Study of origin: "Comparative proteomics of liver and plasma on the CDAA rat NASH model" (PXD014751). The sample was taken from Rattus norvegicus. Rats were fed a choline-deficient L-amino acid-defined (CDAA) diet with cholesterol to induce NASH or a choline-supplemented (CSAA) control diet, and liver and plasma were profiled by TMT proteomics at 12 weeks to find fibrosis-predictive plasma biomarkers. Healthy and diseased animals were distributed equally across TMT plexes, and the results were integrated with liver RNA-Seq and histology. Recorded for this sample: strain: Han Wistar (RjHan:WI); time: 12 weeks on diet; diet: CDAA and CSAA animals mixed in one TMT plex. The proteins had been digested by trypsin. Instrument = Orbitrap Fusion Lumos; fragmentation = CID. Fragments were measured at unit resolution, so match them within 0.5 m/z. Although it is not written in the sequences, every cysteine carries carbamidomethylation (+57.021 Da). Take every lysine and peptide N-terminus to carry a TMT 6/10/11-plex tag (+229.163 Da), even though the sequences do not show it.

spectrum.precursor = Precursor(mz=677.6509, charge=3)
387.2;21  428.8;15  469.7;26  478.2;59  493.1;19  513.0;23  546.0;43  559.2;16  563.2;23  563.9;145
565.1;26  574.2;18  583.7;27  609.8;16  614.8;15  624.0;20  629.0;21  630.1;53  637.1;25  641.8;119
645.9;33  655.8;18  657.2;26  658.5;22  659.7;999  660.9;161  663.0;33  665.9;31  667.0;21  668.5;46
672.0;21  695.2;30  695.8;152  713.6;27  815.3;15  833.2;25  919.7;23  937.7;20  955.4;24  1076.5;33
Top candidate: HGSTSGQASSSGQHGSSSR
Match confidence: 0.90
Other candidates: -
Chemical formula: C75[13C]4H128N29[15N]O33 | Calculated mass: 2029.9365 Da | Error: -2.7 ppm | Explained intensity: 5% | Source protein: Hornerin (HRNR, Q86YZ3) | Position in protein: 377-395 | Organism: Homo sapiens | Observed mass: 2029.931 Da
Identified fragments: y11 = 1076.5 | b8 = 955.4 | b8^2 = 478.2